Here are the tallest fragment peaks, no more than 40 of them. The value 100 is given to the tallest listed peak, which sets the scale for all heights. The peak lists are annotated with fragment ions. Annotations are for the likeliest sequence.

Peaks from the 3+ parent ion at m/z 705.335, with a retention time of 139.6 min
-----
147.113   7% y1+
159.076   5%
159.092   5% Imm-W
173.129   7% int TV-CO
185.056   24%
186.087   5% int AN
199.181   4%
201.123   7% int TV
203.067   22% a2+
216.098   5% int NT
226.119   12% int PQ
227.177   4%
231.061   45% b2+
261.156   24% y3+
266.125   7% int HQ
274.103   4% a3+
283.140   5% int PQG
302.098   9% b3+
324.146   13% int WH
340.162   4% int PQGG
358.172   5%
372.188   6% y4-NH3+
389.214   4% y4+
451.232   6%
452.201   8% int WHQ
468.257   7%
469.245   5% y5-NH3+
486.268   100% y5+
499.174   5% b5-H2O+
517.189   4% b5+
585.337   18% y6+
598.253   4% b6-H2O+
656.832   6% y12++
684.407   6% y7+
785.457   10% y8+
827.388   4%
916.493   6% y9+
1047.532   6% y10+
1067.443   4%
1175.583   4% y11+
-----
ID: DDANTVWHQMMTVVPQGGK (firm)
Protein: Nematode cuticle collagen N-terminal domain-containing protein (col-129, Q21556)
Protein positions: 49-67
Neutral mass: 2112.983 Da
Residues whose order the peaks leave open: N4-T5, V6-W7

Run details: Organisms in this study: Caenorhabditis elegans and Homo sapiens. Proteins were cut into peptides with trypsin. Tandem mass spectra were obtained on Q Exactive HF by means of HCD fragmentation.